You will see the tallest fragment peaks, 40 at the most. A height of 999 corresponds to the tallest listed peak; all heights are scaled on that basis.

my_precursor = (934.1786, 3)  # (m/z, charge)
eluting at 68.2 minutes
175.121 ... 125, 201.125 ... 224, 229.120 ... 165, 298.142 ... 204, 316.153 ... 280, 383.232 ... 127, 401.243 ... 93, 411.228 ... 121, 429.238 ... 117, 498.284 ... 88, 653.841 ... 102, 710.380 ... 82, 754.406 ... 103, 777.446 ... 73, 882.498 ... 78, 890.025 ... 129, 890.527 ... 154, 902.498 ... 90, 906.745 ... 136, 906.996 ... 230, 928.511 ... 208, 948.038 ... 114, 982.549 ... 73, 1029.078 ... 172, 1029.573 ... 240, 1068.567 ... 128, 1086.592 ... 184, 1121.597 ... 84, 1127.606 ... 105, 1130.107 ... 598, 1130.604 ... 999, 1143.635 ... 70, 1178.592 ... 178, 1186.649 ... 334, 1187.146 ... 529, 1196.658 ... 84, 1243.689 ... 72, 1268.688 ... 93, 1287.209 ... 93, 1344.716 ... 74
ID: LDSLLSDYDILSLSNIQQHSVRKR 90%
Molecular formula: C121H202N36O40 | Error: +9.3 ppm | Share of listed intensity explained: 71% | Cleavages seen: 8 of 23 | From protein: Disintegrin and metalloproteinase domain-containing protein 17 (ADAM17, P78536) | Location: 35-58 | Protein's organism: Homo sapiens | Observed mass: 2799.514 Da
Fragment matches: 1130.604 y19^2+ iso1 | 1130.107 y19^2+ | 1187.146 y20^2+ iso1 | 1186.649 y20^2+ | 316.153 b3 | 1029.573 y17^2+ iso1 | 201.125 a2 | 928.511 parent-NH3^3+ | 298.142 b3-H2O | 1086.592 y18^2+ | 1029.078 y17^2+ | 229.120 b2 | 890.527 y15^2+ iso1 | 890.025 y15^2+ | 383.232 y6-NH3^2+ | 175.121 y1 | 411.228 b4-H2O | 429.238 b4 | 401.243 a4 | 1121.597 y19-NH3^2+

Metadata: Sample species: Homo sapiens. Protease for the digest: trypsin. The fragmentation method was HCD.